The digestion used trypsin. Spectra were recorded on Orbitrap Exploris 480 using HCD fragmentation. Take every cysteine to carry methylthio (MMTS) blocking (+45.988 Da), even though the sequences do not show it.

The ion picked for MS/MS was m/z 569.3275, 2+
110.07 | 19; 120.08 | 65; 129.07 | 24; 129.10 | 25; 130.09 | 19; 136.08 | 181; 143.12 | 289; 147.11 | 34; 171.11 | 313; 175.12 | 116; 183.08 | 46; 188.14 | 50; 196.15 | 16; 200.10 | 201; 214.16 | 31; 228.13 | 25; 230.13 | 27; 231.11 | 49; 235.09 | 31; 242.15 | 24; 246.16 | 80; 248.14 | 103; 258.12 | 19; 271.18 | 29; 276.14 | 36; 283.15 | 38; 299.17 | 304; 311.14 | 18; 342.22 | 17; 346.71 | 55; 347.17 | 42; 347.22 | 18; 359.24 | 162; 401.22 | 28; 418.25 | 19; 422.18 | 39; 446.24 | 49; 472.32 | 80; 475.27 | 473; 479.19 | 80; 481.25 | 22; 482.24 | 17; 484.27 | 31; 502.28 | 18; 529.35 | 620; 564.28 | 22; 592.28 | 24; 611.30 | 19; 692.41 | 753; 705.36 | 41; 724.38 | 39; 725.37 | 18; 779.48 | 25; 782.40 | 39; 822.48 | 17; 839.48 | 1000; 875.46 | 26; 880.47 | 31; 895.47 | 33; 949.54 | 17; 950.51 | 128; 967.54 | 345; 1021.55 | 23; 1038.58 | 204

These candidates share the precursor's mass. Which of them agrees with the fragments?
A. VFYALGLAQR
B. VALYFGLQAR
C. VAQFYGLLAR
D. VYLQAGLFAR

C, VAQFYGLLAR. The b and y ion matches total 3 for A, 6 for B, 14 for C and 3 for D.

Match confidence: secure, 99%
Interpreted peaks: imm. F = 120.08; imm. Y = 136.08; a2+ = 143.12; b2+ = 171.11; y1+ = 175.12; int AQ = 200.10; y2+ = 246.16; int QF-CO = 248.14; a3+ = 271.18; int QF = 276.14; int FY-CO = 283.15; b3+ = 299.17; int FY = 311.14; y6++ = 346.71; int AQF = 347.17; y3+ = 359.24; a4+ = 418.25; b4+ = 446.24; y4+ = 472.32; y8++ = 484.27; y5+ = 529.35; b5-NH3+ = 592.28; y6+ = 692.41; y7+ = 839.48; b8-NH3+ = 875.46; y8-NH3+ = 950.51; y8+ = 967.54; y9-NH3+ = 1021.55; y9+ = 1038.58